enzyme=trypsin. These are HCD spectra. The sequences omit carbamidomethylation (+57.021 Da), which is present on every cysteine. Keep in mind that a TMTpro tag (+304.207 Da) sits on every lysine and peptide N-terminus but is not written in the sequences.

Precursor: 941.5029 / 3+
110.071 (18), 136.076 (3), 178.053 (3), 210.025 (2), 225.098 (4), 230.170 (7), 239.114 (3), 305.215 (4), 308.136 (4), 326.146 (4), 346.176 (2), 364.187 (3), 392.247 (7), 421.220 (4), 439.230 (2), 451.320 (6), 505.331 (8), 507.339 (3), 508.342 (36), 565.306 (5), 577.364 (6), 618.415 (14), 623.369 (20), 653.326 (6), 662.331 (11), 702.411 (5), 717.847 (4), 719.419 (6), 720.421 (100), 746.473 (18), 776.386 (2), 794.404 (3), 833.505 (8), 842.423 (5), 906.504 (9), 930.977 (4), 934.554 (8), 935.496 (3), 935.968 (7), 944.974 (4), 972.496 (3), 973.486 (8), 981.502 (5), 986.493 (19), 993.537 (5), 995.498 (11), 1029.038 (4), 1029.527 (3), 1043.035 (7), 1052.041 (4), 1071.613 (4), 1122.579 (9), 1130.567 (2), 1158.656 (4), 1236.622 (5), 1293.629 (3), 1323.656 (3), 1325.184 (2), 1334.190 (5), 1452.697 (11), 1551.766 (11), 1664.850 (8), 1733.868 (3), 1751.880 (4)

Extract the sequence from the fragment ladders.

The neutral mass of the precursor (m/z 941.5029, 3+) is 2821.487 Da.

y-ion ladder, read starting at the C-terminus, from H2O plus a proton (19.018):
y1 451.320: +432.302 = K(+304.21)
y2 508.342: +57.022 = G
y3 623.369: +115.027 = a gap consistent with D
y4 720.421: +97.052 = P
y5 833.505: +113.084 = L/I
y6 934.554: +101.049 = T
y7 1071.613: +137.059 = H
From the final y ion to the whole peptide (MH+): 1750.88 = an unassigned stretch

b series from the N-terminal end, starting value H+ (1.007):
b1 392.247: +391.240 = S with the terminal +304.21
b2 505.331: +113.084 = L/I
b3 618.415: +113.084 = L/I
b4 746.473: +128.058 = Q
b5 906.504: +160.031 = C(+57.02)
b6 993.537: +87.033 = S
b7 1122.579: +129.042 = E
b8 1236.622: +114.043 = N
b9 1323.656: +87.034 = S
b10 1452.697: +129.041 = E
b11 1551.766: +99.069 = V
b12 1664.850: +113.084 = L/I
b13 1751.880: +87.030 = S

So far the sequence reads SLLQCSENSEVLSHTLP<115.027>GK, with masses in place of the unread parts. L is written for L/I.

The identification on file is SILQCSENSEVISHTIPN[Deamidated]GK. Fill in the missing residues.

Gap 115.027 -> N[Deamidated] (115.027)
Peptide mass: 2821.478 Da (calculated).

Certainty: firm
What each peak is: 451.320 [y1], 508.342 [y2], 623.369 [y3], 720.421 [y4], 833.505 [y5], 934.554 [y6], 1071.613 [y7], 392.247 [b1], 505.331 [b2], 618.415 [b3], 746.473 [b4], 906.504 [b5], 993.537 [b6], 1122.579 [b7], 1236.622 [b8], 1323.656 [b9], 1452.697 [b10], 1551.766 [b11], 1664.850 [b12], 1751.880 [b13], 944.974 [b14^2], 995.498 [b15^2], 1052.041 [b16^2], 702.411 [y4-18], 1733.868 [b13-18], 935.968 [b14-18^2], 986.493 [b15-18^2], 1043.035 [b16-18^2], 935.496 [p-18^3], 225.098 [internal-SH], 239.114 [internal-HT], 308.136 [internal-SHT-18], 326.146 [internal-SHT], 439.230 [internal-ISHT], 110.071 [imm. H], 305.215 [intact tag]